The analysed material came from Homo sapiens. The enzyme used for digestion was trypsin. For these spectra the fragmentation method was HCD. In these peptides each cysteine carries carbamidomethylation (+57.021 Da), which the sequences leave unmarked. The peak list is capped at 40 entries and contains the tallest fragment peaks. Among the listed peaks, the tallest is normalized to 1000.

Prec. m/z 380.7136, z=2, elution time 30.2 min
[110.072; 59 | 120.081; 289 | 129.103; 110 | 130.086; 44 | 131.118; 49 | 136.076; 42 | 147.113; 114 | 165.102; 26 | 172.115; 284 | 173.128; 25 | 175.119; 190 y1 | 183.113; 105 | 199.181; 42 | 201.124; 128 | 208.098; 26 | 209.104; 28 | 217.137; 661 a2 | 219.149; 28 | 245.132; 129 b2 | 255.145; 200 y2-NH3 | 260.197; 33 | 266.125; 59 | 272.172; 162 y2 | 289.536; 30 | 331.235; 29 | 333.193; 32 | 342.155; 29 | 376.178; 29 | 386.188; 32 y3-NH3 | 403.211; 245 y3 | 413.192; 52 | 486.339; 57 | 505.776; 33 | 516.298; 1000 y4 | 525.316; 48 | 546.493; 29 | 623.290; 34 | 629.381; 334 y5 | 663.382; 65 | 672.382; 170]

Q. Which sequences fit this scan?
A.
* MLIMPR: near certain, 99%

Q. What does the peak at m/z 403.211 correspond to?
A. m/z 403.211 corresponds to y3, i.e. the last 3 residues (MPR), charge 1+.

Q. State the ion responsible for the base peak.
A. Ion: y4. m/z: 516.298. Corresponds to the last 4 residues (IMPR), charge 1+.

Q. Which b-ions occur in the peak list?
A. b2.